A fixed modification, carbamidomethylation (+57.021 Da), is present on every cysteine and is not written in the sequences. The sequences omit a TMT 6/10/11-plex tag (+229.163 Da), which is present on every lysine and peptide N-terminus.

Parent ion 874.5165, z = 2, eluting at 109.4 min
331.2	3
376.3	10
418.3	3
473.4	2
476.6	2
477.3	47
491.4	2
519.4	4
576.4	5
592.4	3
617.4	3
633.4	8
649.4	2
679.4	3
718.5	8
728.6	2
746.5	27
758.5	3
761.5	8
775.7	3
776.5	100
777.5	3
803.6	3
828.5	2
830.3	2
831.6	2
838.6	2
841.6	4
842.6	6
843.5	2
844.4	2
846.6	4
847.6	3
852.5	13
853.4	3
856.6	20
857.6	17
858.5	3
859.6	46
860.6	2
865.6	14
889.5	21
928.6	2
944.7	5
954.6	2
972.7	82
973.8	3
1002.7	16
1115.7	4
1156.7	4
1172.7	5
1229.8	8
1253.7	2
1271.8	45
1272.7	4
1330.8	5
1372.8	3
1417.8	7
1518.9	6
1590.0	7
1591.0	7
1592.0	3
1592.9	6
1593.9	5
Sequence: TSTGGLLLPSDTK - secure
Precursor mass error: +2.9 ppm; Cleavages seen: 12 of 12; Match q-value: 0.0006; Source protein: X-ray repair cross-complementing protein 6 (XRCC6, P12956); Residues: 305-317; Protein's organism: Homo sapiens; Residues the ladder does not order: none
Fragment assignments: 376.3 [y(1)] | 477.3 [y(2)] | 592.4 [y(3)] | 679.4 [y(4)] | 776.5 [y(5)] | 889.5 [y(6)] | 1002.7 [y(7)] | 1115.7 [y(8)] | 1172.7 [y(9)] | 1229.8 [y(10)] | 1330.8 [y(11)] | 1417.8 [y(12)] | 331.2 [b(1)] | 418.3 [b(2)] | 519.4 [b(3)] | 576.4 [b(4)] | 633.4 [b(5)] | 746.5 [b(6)] | 859.6 [b(7)] | 972.7 [b(8)] | 1156.7 [b(10)] | 1271.8 [b(11)] | 1372.8 [b(12)] | 758.5 [y(5)-H2O] | 728.6 [b(6)-H2O] | 841.6 [b(7)-H2O] | 954.6 [b(8)-H2O] | 1253.7 [b(11)-H2O] | 491.4 [a(3)] | 718.5 [a(6)] | 831.6 [a(7)] | 944.7 [a(8)] | 865.6 [precursor-H2O²⁺] | 777.5 [y(5)+i] | 860.6 [b(7)+i] | 973.8 [b(8)+i] | 1272.7 [b(11)+i]

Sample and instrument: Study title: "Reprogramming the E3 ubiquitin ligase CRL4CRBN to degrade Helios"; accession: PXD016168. Taxon: Homo sapiens. Sample details: run type: fraction series; strain: Jurkat; material: cells; health: T-cell acute lymphoblastic leukemia cell line; time: 4 hours; tmt channels: vehicle (DMSO) x3, ALV1 1 µM, ALV2 1 µM; fraction: 19. Digestion protease: trypsin. Spectra from Orbitrap Fusion Lumos, fragmentation method CID. Fragment masses are of low resolution, good to about 0.5 m/z.